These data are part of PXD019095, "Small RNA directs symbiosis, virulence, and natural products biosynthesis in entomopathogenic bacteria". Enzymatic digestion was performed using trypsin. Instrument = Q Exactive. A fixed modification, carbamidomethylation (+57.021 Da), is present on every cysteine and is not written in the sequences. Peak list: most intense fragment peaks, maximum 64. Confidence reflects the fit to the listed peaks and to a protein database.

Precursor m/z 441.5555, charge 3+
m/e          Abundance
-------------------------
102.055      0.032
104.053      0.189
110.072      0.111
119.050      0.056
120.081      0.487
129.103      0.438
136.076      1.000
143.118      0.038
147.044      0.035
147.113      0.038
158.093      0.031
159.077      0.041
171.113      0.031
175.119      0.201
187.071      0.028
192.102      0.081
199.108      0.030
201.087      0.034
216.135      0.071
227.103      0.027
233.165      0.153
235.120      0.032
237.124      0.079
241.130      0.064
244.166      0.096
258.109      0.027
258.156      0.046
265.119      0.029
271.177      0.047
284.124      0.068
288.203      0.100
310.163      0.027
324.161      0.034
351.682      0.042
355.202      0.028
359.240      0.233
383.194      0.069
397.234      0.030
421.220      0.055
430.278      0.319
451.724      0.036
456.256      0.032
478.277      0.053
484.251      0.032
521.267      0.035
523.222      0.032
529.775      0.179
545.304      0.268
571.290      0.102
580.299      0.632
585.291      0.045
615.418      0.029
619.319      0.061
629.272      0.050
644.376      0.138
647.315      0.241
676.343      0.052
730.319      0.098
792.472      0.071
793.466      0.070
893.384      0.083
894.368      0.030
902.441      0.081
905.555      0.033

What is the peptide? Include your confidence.
  YTRPEMDAAIR	99%

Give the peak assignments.
mz,ion
102.06,imm(E)
104.05,imm(M)
136.08,imm(Y)
158.09,y1-NH3
159.08,internal-DA-CO
175.12,y1
187.07,internal-DA
199.11,internal-PE-CO
227.10,internal-PE
237.12,a2
258.11,internal-DAA
258.16,internal-TR
265.12,b2
271.18,y2-NH3
288.20,y2
324.16,b5^2
359.24,y3
421.22,b3
430.28,y4
451.72,y8^2
484.25,internal-TRPE
521.27,y9-NH3^2
529.78,y9^2
545.30,y5
571.29,y10-H2O^2
580.30,y10^2
619.32,a5
647.32,b5
676.34,y6
893.38,b7
902.44,y8

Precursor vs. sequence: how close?
Taking 441.5556 as the calculated m/z, the error equals -0.2 ppm.

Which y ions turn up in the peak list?
y1, y2, y3, y4, y5, y6, y8, y9 and y10.